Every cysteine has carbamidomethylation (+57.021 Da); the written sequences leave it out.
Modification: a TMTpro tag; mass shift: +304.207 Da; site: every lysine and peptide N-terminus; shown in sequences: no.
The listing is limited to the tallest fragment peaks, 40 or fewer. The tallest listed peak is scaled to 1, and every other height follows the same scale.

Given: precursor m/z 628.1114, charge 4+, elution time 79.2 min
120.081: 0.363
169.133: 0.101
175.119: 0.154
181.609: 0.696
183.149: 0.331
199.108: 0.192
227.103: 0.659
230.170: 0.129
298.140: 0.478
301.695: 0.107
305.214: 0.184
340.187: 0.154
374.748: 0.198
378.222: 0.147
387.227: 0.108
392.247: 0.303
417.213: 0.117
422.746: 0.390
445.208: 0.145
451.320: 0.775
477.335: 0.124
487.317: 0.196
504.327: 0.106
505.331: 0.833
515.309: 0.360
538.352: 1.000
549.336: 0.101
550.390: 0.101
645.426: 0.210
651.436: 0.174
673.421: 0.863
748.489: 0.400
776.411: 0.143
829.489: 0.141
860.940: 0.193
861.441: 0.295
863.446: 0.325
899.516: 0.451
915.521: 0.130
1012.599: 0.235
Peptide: SLPAPELPEAFFGTPISK, confident
PTMs: only the fixed ones
Chemical formula: C106[13C]14H187N21[15N]4O32
Monoisotopic mass: 2508.4125 Da
Error: +1.6 ppm
Bonds covered: 9 of 17
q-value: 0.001
Protein match: Protein ELYS (AHCTF1, Q8WYP5)
Position in protein: 1092-1109
Taxon: Homo sapiens
Measured neutral mass: 2508.416 Da
Termini: one end was not made by the enzyme
Stretches of unproven order: P3-A4, P5-E6, P8-T14
Assignments:
120.081: immonium F
199.108: int. TP
227.103: int. PE
298.140: int. APE
305.214: whole tag
340.187: int. PEL
374.748: y4++
392.247: b1+
445.208: int. PEAF
451.320: y1+
477.335: a2+
487.317: b2-H2O+
505.331: b2+
538.352: y2+
645.426: a4+
651.436: y3+
673.421: b4+
748.489: y4+
899.516: b6+
1012.599: b7+

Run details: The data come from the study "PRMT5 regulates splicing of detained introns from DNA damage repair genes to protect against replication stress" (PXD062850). Biological source: Homo sapiens. Conditions of this sample: material: Merkel cell carcinoma cells. For digestion, trypsin was used. These are HCD spectra acquired on Orbitrap Eclipse.